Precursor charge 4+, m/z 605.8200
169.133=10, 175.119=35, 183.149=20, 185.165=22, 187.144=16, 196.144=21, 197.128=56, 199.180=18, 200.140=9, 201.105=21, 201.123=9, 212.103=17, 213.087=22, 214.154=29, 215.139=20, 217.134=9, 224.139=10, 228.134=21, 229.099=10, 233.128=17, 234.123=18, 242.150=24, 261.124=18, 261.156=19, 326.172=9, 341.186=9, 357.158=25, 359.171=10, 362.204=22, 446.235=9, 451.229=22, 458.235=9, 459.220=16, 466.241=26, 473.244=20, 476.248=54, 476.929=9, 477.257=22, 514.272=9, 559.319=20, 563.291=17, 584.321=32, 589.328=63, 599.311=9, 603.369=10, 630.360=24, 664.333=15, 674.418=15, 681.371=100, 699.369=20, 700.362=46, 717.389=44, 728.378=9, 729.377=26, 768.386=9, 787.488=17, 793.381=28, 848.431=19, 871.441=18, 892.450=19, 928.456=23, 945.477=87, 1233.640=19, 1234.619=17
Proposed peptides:
  QLSENRKPFNFLPMQINTNK picked at isotope +1 0.90
Monoisotopic mass: 2418.2478 Da
Source protein: Pericentriolar material 1 protein (PCM1, Q15154)
Taxon: Homo sapiens
Precursor neutral mass: 2419.251 Da (M+1 peak)
Peak assignments: [(214.154, "a2"), (224.139, "b2-H2O"), (242.150, "b2"), (261.156, "y2"), (357.158, "internal PMQ"), (359.171, "internal PFN"), (362.204, "y3"), (458.235, "y4-H2O"), (459.220, "y4-NH3"), (473.244, "y8++"), (476.248, "y4"), (477.257, "b8++"), (589.328, "y5"), (599.311, "b10-NH3++"), (700.362, "y6-NH3"), (717.389, "y6"), (728.378, "b6"), (729.377, "b12-NH3++"), (848.431, "y7"), (928.456, "y8-NH3"), (945.477, "y8")]

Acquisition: Sample origin: Homo sapiens. Conditions of this sample: material: cultured cells; fraction: HILIC fraction 14. Proteins were cut into peptides with trypsin. The peptide ions were fragmented by HCD.